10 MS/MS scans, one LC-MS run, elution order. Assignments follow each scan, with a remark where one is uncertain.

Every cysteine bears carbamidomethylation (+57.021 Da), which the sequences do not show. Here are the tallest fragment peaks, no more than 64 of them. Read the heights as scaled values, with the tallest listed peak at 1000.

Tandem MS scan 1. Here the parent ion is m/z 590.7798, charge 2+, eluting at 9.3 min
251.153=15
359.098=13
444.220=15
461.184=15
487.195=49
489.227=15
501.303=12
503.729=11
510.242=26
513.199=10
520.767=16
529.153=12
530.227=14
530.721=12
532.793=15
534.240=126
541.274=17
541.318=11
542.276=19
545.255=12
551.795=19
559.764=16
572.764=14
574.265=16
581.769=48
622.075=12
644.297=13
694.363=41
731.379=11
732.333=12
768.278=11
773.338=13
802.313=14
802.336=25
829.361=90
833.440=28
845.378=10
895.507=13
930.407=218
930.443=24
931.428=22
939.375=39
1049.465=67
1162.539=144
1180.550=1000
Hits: {"IHTGERPY[Phospho]K": "80%", "LHTGERPY[Phospho]K": "15%"}
Annotation (first sequence):
1180.550 → parent
930.407 → y7
534.240 → y8 2+
829.361 → y6
1049.465 → y8-H2O
487.195 → y3
581.769 → parent-H2O 2+
694.363 → b6
444.220 → internal-TGER
251.153 → b2

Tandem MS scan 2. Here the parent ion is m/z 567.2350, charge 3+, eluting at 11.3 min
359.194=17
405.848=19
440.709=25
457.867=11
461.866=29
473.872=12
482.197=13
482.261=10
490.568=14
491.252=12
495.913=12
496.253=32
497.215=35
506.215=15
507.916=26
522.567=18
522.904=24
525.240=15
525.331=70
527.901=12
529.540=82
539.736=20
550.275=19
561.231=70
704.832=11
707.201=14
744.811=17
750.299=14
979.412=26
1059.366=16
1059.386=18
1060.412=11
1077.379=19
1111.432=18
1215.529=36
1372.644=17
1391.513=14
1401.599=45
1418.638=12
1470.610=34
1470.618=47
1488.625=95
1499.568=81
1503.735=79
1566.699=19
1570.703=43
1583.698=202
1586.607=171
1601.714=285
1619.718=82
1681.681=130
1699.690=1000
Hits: {"LSGEHS[Phospho]ESST[Phospho]PRPR": "45%", "LSGEHS[Phospho]ES[Phospho]STPRPR": "20%", "LSGEHS[Phospho]ESS[Phospho]TPRPR": "15%", "none of these": "20%"}
From protein: Pogo transposable element with ZNF domain (POGZ, Q7Z3K3)
Annotation (first sequence):
1699.690 → parent
1586.607 → y13
1488.625 → y13-H3PO4
529.540 → y13 3+
1499.568 → y12
561.231 → parent-H2O 3+
525.331 → y4
1401.599 → y12-H3PO4
1215.529 → y10-H3PO4
440.709 → y7 2+
539.736 → y9-H3PO4 2+
1077.379 → b10-H3PO4
744.811 → y13-H3PO4 2+
750.299 → y12 2+

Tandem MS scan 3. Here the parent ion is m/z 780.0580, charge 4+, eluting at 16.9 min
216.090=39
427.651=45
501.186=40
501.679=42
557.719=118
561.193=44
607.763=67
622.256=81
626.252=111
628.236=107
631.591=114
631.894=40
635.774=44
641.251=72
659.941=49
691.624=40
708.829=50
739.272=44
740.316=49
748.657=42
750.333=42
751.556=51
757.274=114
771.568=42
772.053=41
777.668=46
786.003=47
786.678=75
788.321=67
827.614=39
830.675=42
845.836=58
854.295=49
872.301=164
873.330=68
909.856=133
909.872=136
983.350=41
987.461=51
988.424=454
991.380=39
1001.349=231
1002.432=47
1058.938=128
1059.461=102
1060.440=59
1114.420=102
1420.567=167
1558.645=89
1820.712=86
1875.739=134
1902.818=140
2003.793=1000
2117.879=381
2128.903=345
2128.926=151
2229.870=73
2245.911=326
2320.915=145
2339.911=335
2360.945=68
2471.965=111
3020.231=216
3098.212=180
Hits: {"TECEGKREDEGEPGDEGQLEDEGS[Phospho]QEK": "90%"}
Monoisotopic mass: 3116.2038 Da | Precursor mass error: -0.3 ppm | Explained intensity: 42% | From protein: Transcription elongation factor A protein-like 3 (TCEAL3, Q969E4)
Annotation:
2003.793 → b18
2245.911 → b20
1001.349 → y8
1420.567 → b12
872.301 → y7
1875.739 → b17
909.856 → b16 2+
1058.938 → b19 2+
557.719 → y9 2+
757.274 → y6
2471.965 → b22-H2O
628.236 → y5
1114.420 → y9
641.251 → y11-H2O 2+
2360.945 → b21
854.295 → y7-H2O
427.651 → y7-H2O 2+
739.272 → y6-H2O
830.675 → b22 3+
983.350 → y8-H2O
501.186 → y8 2+

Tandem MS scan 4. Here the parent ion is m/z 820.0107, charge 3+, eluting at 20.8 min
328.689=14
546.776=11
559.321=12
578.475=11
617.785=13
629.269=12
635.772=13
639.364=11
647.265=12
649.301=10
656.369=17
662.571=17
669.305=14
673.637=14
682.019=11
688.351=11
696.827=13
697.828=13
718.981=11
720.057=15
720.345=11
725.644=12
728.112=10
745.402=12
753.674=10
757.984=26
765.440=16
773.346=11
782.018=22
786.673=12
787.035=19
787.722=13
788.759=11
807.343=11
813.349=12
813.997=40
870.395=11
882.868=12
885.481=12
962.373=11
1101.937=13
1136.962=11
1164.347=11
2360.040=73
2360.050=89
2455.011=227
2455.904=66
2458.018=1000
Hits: {"ADSIHNTY[Phospho]S[Phospho]TDHASAAPPSVTR": "10%", "ADS[Phospho]IHNTY[Phospho]STDHASAAPPSVTR": "10%", "ADSIHNTY[Phospho]ST[Phospho]DHASAAPPSVTR": "10%", "ADSIHNT[Phospho]Y[Phospho]STDHASAAPPSVTR": "5%", "none of these": "65%"}
Annotation (first sequence):
2458.018 → parent
813.997 → parent-H2O 3+
757.984 → y20 3+
656.369 → y6
328.689 → y6 2+
559.321 → y5
885.481 → y9

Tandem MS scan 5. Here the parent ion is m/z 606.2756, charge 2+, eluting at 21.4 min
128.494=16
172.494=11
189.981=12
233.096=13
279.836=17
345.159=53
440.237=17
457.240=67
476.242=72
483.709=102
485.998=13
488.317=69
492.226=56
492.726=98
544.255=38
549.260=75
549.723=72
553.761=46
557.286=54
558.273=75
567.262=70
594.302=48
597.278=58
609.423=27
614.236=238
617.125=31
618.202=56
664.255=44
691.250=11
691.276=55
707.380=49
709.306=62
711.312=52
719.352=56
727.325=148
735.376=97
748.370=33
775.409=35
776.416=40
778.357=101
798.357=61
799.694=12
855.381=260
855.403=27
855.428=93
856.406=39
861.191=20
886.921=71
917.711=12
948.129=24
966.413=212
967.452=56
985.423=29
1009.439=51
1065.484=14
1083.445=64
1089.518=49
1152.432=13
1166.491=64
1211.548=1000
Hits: {"DIQGALHSY[Phospho]K": "99%"}
Monoisotopic mass: 1210.5384 Da | Precursor mass error: -1.4 ppm | Explained intensity: 53% | From protein: Exocyst complex component 8 (EXOC8, Q8IYI6)
Annotation:
1211.548 → parent
855.381 → y7
614.236 → y4
966.413 → y8-NH3
727.325 → y5
483.709 → y8-NH3 2+
735.376 → b7
709.306 → y5-H2O
798.357 → y6
597.278 → parent-H2O 2+
492.226 → y8 2+
557.286 → parent-H3PO4 2+

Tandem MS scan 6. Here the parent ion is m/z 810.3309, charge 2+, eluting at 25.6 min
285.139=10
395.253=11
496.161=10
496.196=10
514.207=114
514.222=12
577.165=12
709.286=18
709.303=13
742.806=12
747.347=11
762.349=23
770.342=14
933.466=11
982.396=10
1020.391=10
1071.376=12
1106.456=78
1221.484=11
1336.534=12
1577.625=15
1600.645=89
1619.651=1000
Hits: {"HFNDPNADAY[Phospho]FTK": "80%", "HFNDPNADAYFT[Phospho]K": "5%"}
From protein: PAN2-PAN3 deadenylation complex subunit PAN3 (PAN3, Q58A45)
Annotation (first sequence):
1619.651 → parent
514.207 → b4
1106.456 → y9
709.303 → y5
1221.484 → y10
285.139 → b2
982.396 → b9
496.196 → b4-H2O

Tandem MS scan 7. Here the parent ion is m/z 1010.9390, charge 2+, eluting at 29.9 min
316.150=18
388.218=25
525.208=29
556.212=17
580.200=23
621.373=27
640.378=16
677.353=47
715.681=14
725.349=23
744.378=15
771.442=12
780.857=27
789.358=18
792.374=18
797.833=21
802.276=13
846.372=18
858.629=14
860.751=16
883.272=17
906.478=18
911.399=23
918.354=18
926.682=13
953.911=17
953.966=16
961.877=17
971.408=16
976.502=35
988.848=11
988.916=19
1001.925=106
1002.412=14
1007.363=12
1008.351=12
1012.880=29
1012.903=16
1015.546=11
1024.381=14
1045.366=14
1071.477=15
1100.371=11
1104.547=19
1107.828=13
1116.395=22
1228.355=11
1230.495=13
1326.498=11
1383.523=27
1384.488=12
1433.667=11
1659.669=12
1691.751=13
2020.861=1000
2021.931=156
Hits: {"NSENQTY[Phospho]QALDSLNTSR": "55%", "NSENQT[Phospho]YQALDSLNTSR": "25%", "NS[Phospho]ENQTYQALDSLNTSR": "10%"}
From protein: DNA repair and recombination protein RAD54-like (RAD54L, Q92698)
Annotation (first sequence):
2020.861 → parent
1001.925 → parent-H2O 2+
677.353 → y6
976.502 → y9
1116.395 → b9
1104.547 → y10
792.374 → y7
953.911 → y16 2+
1045.366 → b8
1002.412 → parent-NH3 2+
1326.498 → b11-H2O

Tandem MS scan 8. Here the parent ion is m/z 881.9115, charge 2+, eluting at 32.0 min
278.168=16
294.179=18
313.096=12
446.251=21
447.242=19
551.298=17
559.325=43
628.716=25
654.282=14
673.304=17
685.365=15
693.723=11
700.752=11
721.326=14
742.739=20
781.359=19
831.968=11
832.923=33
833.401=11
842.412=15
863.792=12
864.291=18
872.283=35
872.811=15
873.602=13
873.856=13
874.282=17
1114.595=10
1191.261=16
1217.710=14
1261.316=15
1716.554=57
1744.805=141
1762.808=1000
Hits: {"RPLDS[Phospho]PEAEELPAMK": "60%", "none of these": "40%"}
Annotation:
1762.808 → parent
559.325 → y5
832.923 → parent-H3PO4 2+
446.251 → y4
551.298 → b5-H3PO4

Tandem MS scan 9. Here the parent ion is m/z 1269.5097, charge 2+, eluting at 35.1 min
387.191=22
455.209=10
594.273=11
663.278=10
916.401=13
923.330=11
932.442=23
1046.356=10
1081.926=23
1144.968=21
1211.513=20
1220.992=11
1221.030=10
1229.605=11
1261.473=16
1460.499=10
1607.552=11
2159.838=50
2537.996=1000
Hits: {"SYQPWGNVPDANYTS[Phospho]DEEEEK": "30%", "SYQPWGNVPDANYT[Phospho]SDEEEEK": "25%", "none of these": "45%"}
Annotation (first sequence):
2537.996 → parent
2159.838 → y18
932.442 → b8
387.191 → y3-H2O
663.278 → y5
1046.356 → y8

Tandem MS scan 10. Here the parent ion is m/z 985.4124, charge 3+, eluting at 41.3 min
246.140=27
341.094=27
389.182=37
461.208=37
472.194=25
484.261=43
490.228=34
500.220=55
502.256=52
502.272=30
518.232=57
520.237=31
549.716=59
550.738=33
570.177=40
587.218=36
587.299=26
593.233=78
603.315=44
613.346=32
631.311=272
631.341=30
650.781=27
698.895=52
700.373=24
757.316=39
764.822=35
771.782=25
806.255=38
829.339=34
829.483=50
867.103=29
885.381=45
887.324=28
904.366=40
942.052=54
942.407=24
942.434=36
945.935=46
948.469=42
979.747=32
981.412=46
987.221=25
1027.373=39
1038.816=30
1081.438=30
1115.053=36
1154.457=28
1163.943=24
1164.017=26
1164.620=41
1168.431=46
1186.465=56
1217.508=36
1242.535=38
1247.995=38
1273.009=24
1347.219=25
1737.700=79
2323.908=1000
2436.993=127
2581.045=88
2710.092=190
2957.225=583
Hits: {"MLESGLPEMNDPY[Phospho]VLSPEDDDDHQK": "90%"}
Monoisotopic mass: 2953.2035 Da | Precursor mass error: +4.0 ppm | Explained intensity: 50% | From protein: Zinc finger protein 384 (ZNF384, Q8TF68)
Annotation:
2323.908 → y19
631.311 → b6
2710.092 → y23
2436.993 → y20
2581.045 → y22
1737.700 → y14
593.233 → y10 2+
549.716 → y9 2+
518.232 → b5
500.220 → b5-H2O
1168.431 → y10-NH3
603.315 → a6
757.316 → y6
461.208 → b4
1217.508 → b11
587.218 → internal-PEMND

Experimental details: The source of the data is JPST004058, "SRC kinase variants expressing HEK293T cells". Source species: Homo sapiens. Experimental condition: strain: HEK293T; material: cell lysate; extract: TiO2 phosphopeptide enrichment. For digestion, trypsin was used.